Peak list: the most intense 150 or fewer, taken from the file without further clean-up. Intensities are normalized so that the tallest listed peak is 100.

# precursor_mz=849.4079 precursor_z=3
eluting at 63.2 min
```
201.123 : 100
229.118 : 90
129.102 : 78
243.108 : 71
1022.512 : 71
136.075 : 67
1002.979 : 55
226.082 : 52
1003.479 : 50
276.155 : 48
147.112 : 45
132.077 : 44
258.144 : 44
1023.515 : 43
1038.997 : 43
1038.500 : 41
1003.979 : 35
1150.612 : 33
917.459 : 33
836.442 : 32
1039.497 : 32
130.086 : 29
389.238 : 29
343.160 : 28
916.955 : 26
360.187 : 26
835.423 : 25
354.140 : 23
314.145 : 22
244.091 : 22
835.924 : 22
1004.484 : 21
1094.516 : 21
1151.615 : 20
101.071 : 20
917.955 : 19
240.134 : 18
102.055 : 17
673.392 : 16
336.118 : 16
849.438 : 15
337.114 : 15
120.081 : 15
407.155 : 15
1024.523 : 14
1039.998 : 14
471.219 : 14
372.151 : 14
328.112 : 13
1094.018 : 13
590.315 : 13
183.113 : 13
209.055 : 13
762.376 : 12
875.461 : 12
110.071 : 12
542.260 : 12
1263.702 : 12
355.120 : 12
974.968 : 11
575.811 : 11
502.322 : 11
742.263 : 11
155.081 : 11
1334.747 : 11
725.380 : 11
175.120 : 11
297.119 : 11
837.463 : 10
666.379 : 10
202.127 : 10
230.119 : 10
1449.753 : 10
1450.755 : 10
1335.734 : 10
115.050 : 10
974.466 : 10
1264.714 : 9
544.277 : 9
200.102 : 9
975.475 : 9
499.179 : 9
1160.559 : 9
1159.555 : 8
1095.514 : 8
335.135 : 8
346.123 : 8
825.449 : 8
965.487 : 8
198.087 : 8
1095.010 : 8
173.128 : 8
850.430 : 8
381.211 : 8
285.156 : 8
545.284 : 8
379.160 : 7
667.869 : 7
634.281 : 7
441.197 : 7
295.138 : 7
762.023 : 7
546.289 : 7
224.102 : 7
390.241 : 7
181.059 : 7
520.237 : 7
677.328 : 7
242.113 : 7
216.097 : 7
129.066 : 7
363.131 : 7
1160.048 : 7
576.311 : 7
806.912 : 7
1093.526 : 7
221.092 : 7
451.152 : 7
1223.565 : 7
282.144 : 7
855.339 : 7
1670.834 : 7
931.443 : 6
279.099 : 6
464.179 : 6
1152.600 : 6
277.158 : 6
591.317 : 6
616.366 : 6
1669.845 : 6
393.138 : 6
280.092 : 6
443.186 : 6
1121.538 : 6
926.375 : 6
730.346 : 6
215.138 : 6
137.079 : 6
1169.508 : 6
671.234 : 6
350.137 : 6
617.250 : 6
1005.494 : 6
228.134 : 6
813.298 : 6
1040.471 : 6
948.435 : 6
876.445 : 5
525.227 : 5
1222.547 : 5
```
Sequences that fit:
1) VENQAGDYGYDALKGEYGNLIEK | 99%
Modifications: none
Error: +1.8 ppm
Intensity explained: 75%
Bond coverage: 21 of 22
Protein match: Heat shock protein 60A (Hsp60A, O02649)
Protein positions: 490-512
Species: Drosophila melanogaster
Residues whose order the peaks leave open: V1-E2
Fragment assignments:
| m/z | ion |
|---|---|
| 101.071 | imm(Q) |
| 102.055 | imm(E) |
| 129.066 | AG internal |
| 129.102 | y1-H2O |
| 130.086 | y1-NH3 |
| 136.075 | imm(Y) |
| 137.079 | imm(Y) isotope |
| 147.112 | y1 |
| 200.102 | QA internal |
| 201.123 | a2 |
| 202.127 | a2 isotope |
| 216.097 | EN-CO internal |
| 221.092 | YG internal |
| 226.082 | EN-H2O internal |
| 228.134 | NL internal |
| 229.118 | b2 |
| 230.119 | b2 isotope |
| 243.108 | NQ internal |
| 244.091 | EN internal |
| 258.144 | y2-H2O |
| 276.155 | y2 |
| 277.158 | y2 isotope |
| 279.099 | DY internal |
| 285.156 | GNL internal |
| 314.145 | NQA internal |
| 335.135 | YGN internal |
| 336.118 | GDY internal |
| 343.160 | b3 |
| 350.137 | YDA internal |
| 354.140 | ENQ-H2O internal |
| 372.151 | ENQ internal |
| 389.238 | y3 |
| 390.241 | y3 isotope |
| 393.138 | GDYG internal |
| 407.155 | AGDY internal |
| 443.186 | ENQA internal |
| 464.179 | EYGN internal |
| 471.219 | b4 |
| 499.179 | DYGY internal |
| 502.322 | y4 |
| 525.227 | b5-NH3 |
| 542.260 | b5 |
| 575.811 | y10 2+ |
| 576.311 | y10 2+ isotope |
| 616.366 | y5 |
| 667.869 | y12 2+ |
| 673.392 | y6 |
| 725.380 | y13 2+ |
| 806.912 | y14 2+ |
| 835.423 | y15 2+ |
| 835.924 | y15 2+ isotope |
| 836.442 | y7 |
| 916.955 | y16 2+ |
| 917.459 | y16 2+ isotope |
| 917.955 | y16 2+ 2nd isotope |
| 965.487 | y8 |
| 974.466 | y17 2+ |
| 974.968 | y17 2+ isotope |
| 975.475 | y17 2+ 2nd isotope |
| 1002.979 | y18 2+ |
| 1003.479 | y18 2+ isotope |
| 1003.979 | y18 2+ 2nd isotope |
| 1004.484 | y18 2+ 3rd isotope |
| 1022.512 | y9 |
| 1023.515 | y9 isotope |
| 1024.523 | y9 2nd isotope |
| 1038.500 | y19 2+ |
| 1038.997 | y19 2+ isotope |
| 1039.497 | y19 2+ 2nd isotope |
| 1039.998 | y19 2+ 3rd isotope |
| 1093.526 | y20-H2O 2+ |
| 1094.018 | y20-NH3 2+ |
| 1094.516 | y20-NH3 2+ isotope |
| 1095.010 | y20-NH3 2+ 2nd isotope |
| 1095.514 | y20-NH3 2+ 3rd isotope |
| 1150.612 | y10 |
| 1151.615 | y10 isotope |
| 1159.555 | y21 2+ |
| 1160.048 | y21 2+ isotope |
| 1160.559 | y21 2+ 2nd isotope |
| 1263.702 | y11 |
| 1264.714 | y11 isotope |
| 1449.753 | y13 |
| 1450.755 | y13 isotope |
| 1669.845 | y15 |

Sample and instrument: organism=Drosophila melanogaster. Digestion of the proteins employed trypsin. Measured on Q Exactive (HCD).